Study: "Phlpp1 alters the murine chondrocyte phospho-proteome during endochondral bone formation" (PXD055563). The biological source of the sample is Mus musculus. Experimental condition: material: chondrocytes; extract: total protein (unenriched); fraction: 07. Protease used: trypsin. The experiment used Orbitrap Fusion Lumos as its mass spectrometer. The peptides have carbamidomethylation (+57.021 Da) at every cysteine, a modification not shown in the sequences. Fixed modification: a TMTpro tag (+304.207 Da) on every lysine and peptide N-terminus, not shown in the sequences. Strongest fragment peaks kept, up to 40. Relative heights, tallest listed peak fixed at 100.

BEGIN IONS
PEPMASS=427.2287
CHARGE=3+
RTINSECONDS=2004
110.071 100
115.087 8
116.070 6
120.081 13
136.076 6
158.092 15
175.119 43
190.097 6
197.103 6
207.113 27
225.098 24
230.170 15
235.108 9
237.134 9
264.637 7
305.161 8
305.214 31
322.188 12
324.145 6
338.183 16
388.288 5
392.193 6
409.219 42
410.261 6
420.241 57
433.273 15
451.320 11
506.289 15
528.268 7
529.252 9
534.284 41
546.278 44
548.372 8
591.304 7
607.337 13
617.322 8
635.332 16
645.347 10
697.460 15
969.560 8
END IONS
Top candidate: DNTVHSFR
Est. probability: 99%
Next best: -
Molecular formula: C49[13C]7H87N15[15N]2O17 | Calculated monoisotopic mass: 1278.6641 Da | Mass error: +0.1 ppm | Cleavages seen: 7 of 7 | Protein's organism: Mus musculus | Residues whose order the peaks leave open: none
Matched peaks:
  110.071 immonium H
  120.081 immonium F
  158.092 y1-NH3
  175.119 y1
  197.103 internal HS-CO
  207.113 internal SF-CO
  225.098 internal HS
  235.108 internal SF
  237.134 internal VH
  264.637 y4-H2O++
  305.161 y2-NH3
  305.214 whole tag
  322.188 y2
  338.183 internal TVH
  392.193 y3-NH3
  409.219 y3
  420.241 b1
  506.289 a2
  528.268 y4-H2O
  529.252 y4-NH3
  534.284 b2
  546.278 y4
  607.337 a3
  617.322 b3-H2O
  635.332 b3
  645.347 y5